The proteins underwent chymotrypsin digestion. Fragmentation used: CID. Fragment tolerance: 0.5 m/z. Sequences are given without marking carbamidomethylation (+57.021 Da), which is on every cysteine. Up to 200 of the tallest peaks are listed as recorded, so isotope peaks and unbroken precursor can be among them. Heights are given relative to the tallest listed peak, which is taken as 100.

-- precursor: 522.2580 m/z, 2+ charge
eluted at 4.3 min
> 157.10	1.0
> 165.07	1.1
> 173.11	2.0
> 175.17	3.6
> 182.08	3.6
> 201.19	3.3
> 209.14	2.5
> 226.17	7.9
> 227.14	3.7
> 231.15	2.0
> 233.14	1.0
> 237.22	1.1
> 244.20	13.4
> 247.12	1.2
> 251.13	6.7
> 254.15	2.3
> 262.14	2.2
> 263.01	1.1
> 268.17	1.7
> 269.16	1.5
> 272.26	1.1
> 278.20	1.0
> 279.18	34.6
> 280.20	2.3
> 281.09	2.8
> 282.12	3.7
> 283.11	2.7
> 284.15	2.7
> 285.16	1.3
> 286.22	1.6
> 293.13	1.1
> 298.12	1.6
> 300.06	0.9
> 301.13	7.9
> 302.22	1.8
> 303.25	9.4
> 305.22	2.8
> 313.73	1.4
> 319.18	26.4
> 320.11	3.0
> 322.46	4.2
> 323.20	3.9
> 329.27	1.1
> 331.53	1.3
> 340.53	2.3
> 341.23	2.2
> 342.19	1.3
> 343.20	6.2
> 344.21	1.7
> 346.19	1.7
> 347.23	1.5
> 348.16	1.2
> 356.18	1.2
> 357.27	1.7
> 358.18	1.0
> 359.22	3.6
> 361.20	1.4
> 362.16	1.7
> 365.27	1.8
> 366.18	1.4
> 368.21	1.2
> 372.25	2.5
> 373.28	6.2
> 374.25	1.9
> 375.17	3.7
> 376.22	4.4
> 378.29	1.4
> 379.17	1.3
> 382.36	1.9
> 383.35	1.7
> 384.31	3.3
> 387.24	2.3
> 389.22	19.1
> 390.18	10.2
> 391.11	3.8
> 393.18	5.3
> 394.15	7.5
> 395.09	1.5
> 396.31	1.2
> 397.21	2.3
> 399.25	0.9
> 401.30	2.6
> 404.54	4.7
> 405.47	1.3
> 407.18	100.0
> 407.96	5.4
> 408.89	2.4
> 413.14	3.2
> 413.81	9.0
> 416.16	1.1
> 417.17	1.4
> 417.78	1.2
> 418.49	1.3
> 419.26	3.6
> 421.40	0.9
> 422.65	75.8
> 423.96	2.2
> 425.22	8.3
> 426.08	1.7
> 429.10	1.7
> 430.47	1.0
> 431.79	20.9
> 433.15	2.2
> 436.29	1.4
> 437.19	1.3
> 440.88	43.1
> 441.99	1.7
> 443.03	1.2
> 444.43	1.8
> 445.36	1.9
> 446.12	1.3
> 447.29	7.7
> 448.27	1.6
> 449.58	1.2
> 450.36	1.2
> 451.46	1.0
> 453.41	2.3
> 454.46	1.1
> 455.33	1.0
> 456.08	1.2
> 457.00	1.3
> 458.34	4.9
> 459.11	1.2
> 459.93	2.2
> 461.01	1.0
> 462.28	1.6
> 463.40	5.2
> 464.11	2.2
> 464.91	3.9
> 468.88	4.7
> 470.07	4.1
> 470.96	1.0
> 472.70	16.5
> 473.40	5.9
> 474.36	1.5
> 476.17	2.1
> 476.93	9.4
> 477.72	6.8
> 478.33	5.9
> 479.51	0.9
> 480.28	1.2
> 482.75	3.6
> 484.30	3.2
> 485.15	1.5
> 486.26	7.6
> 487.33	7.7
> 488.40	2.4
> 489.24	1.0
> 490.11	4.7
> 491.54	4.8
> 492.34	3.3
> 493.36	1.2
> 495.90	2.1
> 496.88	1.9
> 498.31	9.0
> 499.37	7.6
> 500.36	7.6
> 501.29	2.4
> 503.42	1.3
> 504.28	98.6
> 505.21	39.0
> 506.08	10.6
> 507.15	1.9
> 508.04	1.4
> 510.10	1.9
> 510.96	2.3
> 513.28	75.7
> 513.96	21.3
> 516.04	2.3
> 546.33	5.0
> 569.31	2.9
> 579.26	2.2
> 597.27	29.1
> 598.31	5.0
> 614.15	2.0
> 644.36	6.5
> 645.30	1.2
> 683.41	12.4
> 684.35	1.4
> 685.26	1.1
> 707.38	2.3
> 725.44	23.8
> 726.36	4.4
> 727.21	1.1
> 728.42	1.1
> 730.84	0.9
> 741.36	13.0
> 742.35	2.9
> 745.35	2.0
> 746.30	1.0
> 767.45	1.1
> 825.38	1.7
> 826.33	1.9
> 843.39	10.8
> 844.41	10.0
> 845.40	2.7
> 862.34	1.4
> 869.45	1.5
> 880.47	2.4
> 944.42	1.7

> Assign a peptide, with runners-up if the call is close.
VTCHVKHY
Est. probability: 99%

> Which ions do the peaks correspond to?
182.08 y1, 201.19 b2, 301.13 y2-H2O, 319.18 y2, 343.20 b3-H2O, 422.65 y6++, 431.79 b7++, 447.29 y3, 448.27 y3 isotope, 472.70 y7++, 498.31 b4, 513.28 p-H2O++, 546.33 y4, 579.26 b5-H2O, 597.27 b5, 598.31 b5 isotope, 683.41 y5, 684.35 y5 isotope, 707.38 b6-H2O, 725.44 b6, 726.36 b6 isotope, 843.39 y6

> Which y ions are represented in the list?
y1, y2, y3, y4, y5, y6 and y7.

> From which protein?
Immunoglobulin alpha-2 heavy chain (P0DOX2), residues 198 to 205; the same sequence is also encoded elsewhere (other genes: 2).

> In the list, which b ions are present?
b2, b4, b5, b6 and b7.